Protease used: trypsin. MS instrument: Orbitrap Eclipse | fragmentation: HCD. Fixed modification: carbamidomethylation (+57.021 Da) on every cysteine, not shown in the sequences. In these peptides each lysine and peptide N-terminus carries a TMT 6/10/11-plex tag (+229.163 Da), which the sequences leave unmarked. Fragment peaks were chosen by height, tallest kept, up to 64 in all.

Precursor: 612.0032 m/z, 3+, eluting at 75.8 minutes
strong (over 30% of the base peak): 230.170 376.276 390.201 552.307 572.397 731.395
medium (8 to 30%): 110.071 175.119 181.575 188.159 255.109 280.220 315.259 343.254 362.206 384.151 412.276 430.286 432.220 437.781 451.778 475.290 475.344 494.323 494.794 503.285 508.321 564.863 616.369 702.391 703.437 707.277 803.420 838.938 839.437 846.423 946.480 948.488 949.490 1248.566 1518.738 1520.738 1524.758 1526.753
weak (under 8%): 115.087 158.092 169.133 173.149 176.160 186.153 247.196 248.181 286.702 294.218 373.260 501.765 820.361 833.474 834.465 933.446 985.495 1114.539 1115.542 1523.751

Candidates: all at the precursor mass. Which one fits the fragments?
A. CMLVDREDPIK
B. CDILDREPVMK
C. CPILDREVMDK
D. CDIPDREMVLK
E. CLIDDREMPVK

Choice E, CLIDDREMPVK. Matched ions (b and y): 2 for A, 8 for B, 2 for C, 3 for D and 13 for E.

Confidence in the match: 99%
Matched peaks:
230.170	intact tag
286.702	y3 2+
362.206	a1
376.276	y1
390.201	b1
475.290	a2
475.344	y2
494.794	y6 2+
501.765	b6 2+
503.285	b2
552.307	y7 2+
572.397	y3
616.369	b3
703.437	y4
731.395	b4
846.423	b5
985.495	b6-NH3
1114.539	b7-NH3
1115.542	b7-NH3 isotope
Another precursor seems to contribute: KWELICDQER [z=3] - y1 175.119, y3 432.220, y5 707.277, y6 820.361, y7 933.446, y9 1248.566